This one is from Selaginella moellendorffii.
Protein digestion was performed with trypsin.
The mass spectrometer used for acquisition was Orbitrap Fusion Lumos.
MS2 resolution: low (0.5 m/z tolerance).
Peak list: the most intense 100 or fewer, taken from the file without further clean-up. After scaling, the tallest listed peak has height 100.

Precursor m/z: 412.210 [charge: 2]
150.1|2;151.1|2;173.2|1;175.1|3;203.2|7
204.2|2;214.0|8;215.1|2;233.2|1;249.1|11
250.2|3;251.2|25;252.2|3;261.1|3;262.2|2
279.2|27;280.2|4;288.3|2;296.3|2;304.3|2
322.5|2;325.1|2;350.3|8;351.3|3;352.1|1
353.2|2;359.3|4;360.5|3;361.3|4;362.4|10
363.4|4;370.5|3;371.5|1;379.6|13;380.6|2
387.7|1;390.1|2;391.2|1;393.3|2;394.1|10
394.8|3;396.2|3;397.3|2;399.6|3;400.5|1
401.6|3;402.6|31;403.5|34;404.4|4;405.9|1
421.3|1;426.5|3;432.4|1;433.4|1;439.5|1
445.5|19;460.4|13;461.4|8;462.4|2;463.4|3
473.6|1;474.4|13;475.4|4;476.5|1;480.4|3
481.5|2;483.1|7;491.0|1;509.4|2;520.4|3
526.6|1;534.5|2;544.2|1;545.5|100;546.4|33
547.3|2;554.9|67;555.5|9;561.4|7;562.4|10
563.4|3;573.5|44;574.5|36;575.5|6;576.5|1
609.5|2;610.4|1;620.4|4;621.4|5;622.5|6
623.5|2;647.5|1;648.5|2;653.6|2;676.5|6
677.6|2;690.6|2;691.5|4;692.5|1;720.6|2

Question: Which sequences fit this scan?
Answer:
* FMAAVER (95%)

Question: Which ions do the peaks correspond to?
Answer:
304.3 y(2)
474.4 y(4)
545.5 y(5)
676.5 y(6)
279.2 b(2)
350.3 b(3)
520.4 b(5)
251.2 a(2)
403.5 parent-H2O 2+
351.3 b(3) isotope
475.4 y(4) isotope
546.4 y(5) isotope
677.6 y(6) isotope

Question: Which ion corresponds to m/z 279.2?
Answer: m/z 279.2 is identified as b(2), representing the first 2 residues (FM), charge 1+.

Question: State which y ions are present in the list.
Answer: y2, y4, y5 and y6.